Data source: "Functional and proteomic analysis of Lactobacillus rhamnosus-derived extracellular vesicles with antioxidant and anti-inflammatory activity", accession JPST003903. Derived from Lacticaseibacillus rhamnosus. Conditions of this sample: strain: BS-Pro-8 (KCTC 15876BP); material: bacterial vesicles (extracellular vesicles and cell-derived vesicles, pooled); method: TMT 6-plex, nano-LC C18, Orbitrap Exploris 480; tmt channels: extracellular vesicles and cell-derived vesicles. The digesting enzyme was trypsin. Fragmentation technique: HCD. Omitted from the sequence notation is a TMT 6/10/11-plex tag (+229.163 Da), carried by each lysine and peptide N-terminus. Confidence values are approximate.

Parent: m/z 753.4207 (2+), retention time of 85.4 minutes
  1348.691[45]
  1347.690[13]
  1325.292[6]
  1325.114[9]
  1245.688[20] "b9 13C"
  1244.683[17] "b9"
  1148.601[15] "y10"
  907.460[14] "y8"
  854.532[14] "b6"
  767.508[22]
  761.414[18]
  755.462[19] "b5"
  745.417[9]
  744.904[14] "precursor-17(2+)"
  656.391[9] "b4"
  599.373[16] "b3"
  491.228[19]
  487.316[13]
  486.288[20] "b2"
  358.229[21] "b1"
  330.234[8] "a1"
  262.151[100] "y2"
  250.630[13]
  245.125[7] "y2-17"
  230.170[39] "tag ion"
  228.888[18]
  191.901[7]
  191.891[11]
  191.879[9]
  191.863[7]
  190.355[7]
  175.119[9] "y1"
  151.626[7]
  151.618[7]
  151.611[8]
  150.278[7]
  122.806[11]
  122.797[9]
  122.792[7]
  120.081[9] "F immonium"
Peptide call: QQIGVVFQDSR (almost certain)
Modified residues: only the fixed ones; Calculated mass: 1504.8201 Da; Mass error: +4.5 ppm; Cleavages seen: 8 of 10; Observed mass: 1504.827 Da; Residues the ladder does not order: F7-D9